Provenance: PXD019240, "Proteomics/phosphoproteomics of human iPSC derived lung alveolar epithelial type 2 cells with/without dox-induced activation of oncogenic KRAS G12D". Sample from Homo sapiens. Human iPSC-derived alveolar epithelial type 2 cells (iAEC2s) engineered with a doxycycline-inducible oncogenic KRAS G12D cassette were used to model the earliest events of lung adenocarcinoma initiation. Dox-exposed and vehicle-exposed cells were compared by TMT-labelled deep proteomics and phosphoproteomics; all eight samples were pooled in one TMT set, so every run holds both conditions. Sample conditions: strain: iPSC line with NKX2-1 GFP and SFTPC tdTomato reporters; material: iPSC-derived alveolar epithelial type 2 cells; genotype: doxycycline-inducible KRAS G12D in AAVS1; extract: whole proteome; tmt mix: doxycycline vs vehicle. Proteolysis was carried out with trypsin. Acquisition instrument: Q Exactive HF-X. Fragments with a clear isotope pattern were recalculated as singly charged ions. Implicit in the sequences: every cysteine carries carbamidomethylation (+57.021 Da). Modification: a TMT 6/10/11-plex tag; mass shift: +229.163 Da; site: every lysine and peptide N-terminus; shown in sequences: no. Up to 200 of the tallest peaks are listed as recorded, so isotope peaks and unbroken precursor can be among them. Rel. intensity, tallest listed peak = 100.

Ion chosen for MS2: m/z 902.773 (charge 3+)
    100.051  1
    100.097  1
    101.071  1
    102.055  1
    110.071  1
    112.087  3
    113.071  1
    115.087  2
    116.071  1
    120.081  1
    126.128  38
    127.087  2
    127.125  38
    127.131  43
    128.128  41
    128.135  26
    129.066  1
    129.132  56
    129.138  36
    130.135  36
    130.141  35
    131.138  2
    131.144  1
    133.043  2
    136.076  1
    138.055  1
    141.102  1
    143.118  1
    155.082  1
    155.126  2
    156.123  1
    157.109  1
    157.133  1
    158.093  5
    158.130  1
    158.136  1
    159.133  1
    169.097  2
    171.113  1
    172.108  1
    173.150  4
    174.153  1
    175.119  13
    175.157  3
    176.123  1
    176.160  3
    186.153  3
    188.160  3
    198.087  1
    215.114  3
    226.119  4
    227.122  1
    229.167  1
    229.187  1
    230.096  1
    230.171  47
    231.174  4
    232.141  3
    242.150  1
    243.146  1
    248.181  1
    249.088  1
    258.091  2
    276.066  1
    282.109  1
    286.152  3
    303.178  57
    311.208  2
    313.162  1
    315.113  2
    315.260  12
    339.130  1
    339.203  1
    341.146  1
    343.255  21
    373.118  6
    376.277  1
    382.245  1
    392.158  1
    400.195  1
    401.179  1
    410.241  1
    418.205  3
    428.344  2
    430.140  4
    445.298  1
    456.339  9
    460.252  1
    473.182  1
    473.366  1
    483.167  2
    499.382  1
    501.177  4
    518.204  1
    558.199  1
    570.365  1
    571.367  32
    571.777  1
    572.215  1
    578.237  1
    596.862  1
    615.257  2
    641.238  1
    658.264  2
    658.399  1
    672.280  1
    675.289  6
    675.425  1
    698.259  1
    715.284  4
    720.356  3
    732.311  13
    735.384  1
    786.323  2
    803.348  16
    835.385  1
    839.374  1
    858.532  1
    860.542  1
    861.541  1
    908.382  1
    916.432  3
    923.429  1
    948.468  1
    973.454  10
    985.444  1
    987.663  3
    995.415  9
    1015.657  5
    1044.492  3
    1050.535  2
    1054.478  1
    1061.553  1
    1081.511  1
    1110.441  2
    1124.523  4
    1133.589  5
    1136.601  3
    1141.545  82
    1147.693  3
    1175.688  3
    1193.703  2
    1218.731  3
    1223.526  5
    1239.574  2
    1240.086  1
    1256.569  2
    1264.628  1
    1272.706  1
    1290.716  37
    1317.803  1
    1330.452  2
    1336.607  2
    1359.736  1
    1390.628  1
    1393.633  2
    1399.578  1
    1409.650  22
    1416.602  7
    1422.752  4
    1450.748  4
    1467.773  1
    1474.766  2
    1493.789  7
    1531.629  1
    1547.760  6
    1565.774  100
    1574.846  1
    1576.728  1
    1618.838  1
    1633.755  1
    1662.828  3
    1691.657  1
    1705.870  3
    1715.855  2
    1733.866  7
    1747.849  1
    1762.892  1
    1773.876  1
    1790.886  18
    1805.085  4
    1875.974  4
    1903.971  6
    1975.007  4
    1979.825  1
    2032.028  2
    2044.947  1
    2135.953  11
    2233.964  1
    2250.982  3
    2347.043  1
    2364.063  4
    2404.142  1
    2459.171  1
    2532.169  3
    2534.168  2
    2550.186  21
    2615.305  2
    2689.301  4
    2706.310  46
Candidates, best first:
1. LLDSKCDCDPAGIAGPCDAGR	high
Formula: C105[13C]8H186N30[15N]2O38S3 | Calculated monoisotopic mass: 2705.2977 Da | Matched intensity: 85% | Bonds covered: 20 of 20 | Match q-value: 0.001 | Protein: Laminin subunit gamma-2 (LAMC2, Q13753) | Position in protein: 134-154 | Neutral mass: 2705.297 Da | Order not shown by the fragments: none
Peak labels: 101.071 [internal AG-CO], 112.087 [R-NH3 immonium], 126.128 [reporter ion], 127.087 [internal GP-CO], 127.125 [reporter ion], 127.131 [reporter ion], 128.128 [reporter ion], 128.135 [reporter ion], 129.066 [internal AG], 129.132 [reporter ion], 129.138 [reporter ion], 130.135 [reporter ion], 130.141 [reporter ion], 131.138 [reporter ion], 131.144 [reporter ion], 133.043 [C(cam) immonium], 141.102 [internal PA-CO], 143.118 [internal GI-CO], 155.082 [internal GP], 157.109 [y1-H2O], 158.093 [y1-NH3], 169.097 [internal PA], 171.113 [internal GI], 175.119 [y1], 176.123 [y1 iso1], 215.114 [y2-NH3], 226.119 [internal PAG], 227.122 [internal PAG iso1], 230.096 [internal PC-CO], 230.171 [intact tag], 231.174 [intact tag iso1], 232.141 [y2], 242.150 [internal AGI], 258.091 [internal PC], 276.066 [internal CD], 286.152 [y3-NH3], 303.178 [y3], 315.113 [internal GPC], 315.260 [a1], 339.203 [internal PAGI], 341.146 [internal DPAG], 343.255 [b1], 373.118 [internal CDP], 400.195 [y4-H2O], 401.179 [y4-NH3], 410.241 [internal PAGIA], 418.205 [y4], 428.344 [a2], 430.140 [internal GPCD], 445.298 [internal SK], 456.339 [b2], 501.177 [internal PCDAG], 571.367 [b3], 578.237 [y5], 658.264 [y6-NH3], 658.399 [b4], 675.289 [y6], 715.284 [y7-NH3], 720.356 [internal DSKC], 732.311 [y7], 786.323 [y8-NH3], 803.348 [y8], 916.432 [y9], 973.454 [y10], 987.663 [a5], 1015.657 [b5], 1044.492 [y11], 1124.523 [y12-NH3], 1141.545 [y12], 1147.693 [a6], 1175.688 [b6], 1256.569 [y13], 1272.706 [b7-H2O], 1290.716 [b7], 1399.578 [y14-NH3], 1416.602 [y14], 1422.752 [a8], 1450.748 [b8], 1531.629 [y15], 1547.760 [b9-H2O], 1565.774 [b9], 1662.828 [b10], 1691.657 [y16], 1705.870 [a11], 1715.855 [b11-H2O], 1733.866 [b11], 1762.892 [a12], 1790.886 [b12], 1875.974 [a13], 1903.971 [b13], 1975.007 [b14], 2032.028 [b15], 2135.953 [y18], 2233.964 [y19-NH3], 2250.982 [y19], 2347.043 [y20-NH3], 2364.063 [y20], 2404.142 [b18], 2706.310 [precursor]